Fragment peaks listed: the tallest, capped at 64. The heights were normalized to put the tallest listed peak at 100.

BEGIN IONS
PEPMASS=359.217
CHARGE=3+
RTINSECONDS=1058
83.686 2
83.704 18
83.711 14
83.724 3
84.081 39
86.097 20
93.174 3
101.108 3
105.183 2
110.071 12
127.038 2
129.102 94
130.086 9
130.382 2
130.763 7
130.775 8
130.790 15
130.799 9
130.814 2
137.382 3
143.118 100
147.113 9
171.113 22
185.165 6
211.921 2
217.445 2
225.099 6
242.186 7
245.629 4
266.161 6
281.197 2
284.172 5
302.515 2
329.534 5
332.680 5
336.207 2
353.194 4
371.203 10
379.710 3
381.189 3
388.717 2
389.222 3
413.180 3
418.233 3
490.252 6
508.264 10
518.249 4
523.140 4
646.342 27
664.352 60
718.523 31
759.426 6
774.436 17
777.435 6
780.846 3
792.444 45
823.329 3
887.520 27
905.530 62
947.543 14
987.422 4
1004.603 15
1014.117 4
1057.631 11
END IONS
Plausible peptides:
- AVLKGVHSHK [confident, 99%]
Elemental formula: C48H82N16O12 | Matched intensity: 74% | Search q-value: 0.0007 | Protein match: Large ribosomal subunit protein uL23 (RPL23A, P62750) | Position in protein: 27-36 | Species: Homo sapiens | Measured neutral mass: 1074.629 Da
Explained peaks: 84.081 -> immonium K-NH3 | 86.097 -> immonium L/I | 101.108 -> immonium K | 110.071 -> immonium H | 129.102 -> y1-H2O | 130.086 -> y1-NH3 | 143.118 -> a2 | 147.113 -> y1 | 171.113 -> b2 | 225.099 -> int(HS) | 242.186 -> int(LK) | 245.629 -> y4-H2O(2+) | 266.161 -> y2-H2O | 284.172 -> y2 | 302.515 -> y8(3+) | 332.680 -> y6(2+) | 353.194 -> y3-H2O | 371.203 -> y3 | 381.189 -> int(GVHS) | 490.252 -> y4-H2O | 508.264 -> y4 | 646.342 -> y6-H2O | 664.352 -> y6 | 774.436 -> y7-H2O | 792.444 -> y7 | 887.520 -> y8-H2O | 905.530 -> y8 | 1004.603 -> y9

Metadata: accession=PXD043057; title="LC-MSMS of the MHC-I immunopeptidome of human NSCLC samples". Material from Homo sapiens was analysed. Measurement was carried out with no protease digestion. Measurements were performed with orbitrap as the instrument.